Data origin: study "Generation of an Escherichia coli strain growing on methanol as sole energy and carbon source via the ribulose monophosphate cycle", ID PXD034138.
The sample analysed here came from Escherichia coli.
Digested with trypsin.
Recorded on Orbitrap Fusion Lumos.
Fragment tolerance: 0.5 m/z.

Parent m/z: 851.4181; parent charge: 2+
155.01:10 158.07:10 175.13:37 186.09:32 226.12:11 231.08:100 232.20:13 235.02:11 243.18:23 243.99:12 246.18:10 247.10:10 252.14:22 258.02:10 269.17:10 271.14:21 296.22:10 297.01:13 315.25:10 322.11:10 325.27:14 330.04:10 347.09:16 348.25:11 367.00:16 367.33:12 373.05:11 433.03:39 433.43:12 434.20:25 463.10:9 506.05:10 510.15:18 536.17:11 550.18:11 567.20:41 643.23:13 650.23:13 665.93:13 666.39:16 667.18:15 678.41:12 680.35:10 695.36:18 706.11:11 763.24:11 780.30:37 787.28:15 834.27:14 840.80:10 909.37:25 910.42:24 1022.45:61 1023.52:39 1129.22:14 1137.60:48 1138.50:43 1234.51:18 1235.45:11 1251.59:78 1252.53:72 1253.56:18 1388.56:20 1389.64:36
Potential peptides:
* AGGKHNDLENVGYTAR: very high
Matched intensity: 51%
Bond coverage: 14 of 15
Protein: Alanine--tRNA ligase (alaS, Q8X3W8)
Protein positions: 71-86
Species: Escherichia coli
Peak labels:
175.13  y_1
246.18  y_2
347.09  y_3
510.15  y_4
567.20  y_5
666.39  y_6
780.30  y_7
909.37  y_8
1022.45  y_9
1137.60  y_10
1251.59  y_11
1388.56  y_12
787.28  y_14(2+)
186.09  b_3
680.35  b_7
678.41  b_13(2+)
550.18  y_5-17
1234.51  y_11-17
297.01  b_4-17
158.07  a_3 or y_1-17
1023.52  y_9 isotope
1138.50  y_10 isotope
1235.45  y_11-17 isotope
1252.53  y_11 isotope